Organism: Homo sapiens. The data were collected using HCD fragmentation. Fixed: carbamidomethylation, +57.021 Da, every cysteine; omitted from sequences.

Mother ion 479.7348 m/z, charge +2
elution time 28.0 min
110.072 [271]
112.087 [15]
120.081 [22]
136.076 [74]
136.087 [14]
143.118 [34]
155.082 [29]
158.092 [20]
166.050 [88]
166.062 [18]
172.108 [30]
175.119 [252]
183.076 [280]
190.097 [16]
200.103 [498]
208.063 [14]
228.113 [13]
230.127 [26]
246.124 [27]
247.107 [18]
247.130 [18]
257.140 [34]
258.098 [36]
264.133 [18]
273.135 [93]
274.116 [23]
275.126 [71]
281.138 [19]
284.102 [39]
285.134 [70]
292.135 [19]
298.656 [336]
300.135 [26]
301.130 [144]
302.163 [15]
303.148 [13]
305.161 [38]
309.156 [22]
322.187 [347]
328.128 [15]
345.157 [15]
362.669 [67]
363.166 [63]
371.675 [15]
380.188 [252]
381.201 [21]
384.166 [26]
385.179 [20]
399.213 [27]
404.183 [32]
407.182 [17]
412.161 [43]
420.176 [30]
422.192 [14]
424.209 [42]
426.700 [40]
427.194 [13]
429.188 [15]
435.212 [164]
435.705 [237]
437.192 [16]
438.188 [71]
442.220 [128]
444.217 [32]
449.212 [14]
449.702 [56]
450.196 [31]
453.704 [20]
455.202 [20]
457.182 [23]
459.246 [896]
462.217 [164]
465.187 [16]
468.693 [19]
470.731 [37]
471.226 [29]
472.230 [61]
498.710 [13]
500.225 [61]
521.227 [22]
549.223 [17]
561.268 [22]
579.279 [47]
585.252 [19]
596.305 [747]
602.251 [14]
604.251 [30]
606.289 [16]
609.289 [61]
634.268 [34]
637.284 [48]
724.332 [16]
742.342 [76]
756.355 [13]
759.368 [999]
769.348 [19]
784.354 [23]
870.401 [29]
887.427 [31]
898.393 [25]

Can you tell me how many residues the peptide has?
Residue count: 7.

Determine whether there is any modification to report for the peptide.
Negative.

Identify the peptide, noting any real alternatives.
1. AQYHHFR (0.99)

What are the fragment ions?
110.072 imm. H | 112.087 imm. R-NH3 | 120.081 imm. F | 136.076 imm. Y | 158.092 y1-NH3 | 172.108 a2 | 175.119 y1 | 183.076 b2-NH3 | 200.103 b2 | 247.130 internal HH-CO | 257.140 internal HF-CO | 273.135 internal YH-CO | 275.126 internal HH | 285.134 internal HF | 298.656 y4²⁺ | 301.130 internal YH | 305.161 y2-NH3 | 322.187 y2 | 345.157 b3-H2O | 363.166 b3 | 371.675 y5-NH3²⁺ | 380.188 y5²⁺ | 384.166 b6-NH3²⁺ | 422.192 internal HHF | 429.188 internal QYH | 435.705 y6-NH3²⁺ | 438.188 internal YHH | 442.220 y3-NH3 | 444.217 y6²⁺ | 459.246 y3 | 470.731 parent-H2O²⁺ | 471.226 parent-NH3²⁺ | 472.230 a4 | 500.225 b4 | 579.279 y4-NH3 | 585.252 internal YHHF | 596.305 y4 | 609.289 a5 | 637.284 b5 | 742.342 y5-NH3 | 756.355 a6 | 759.368 y5 | 784.354 b6 | 870.401 y6-NH3 | 887.427 y6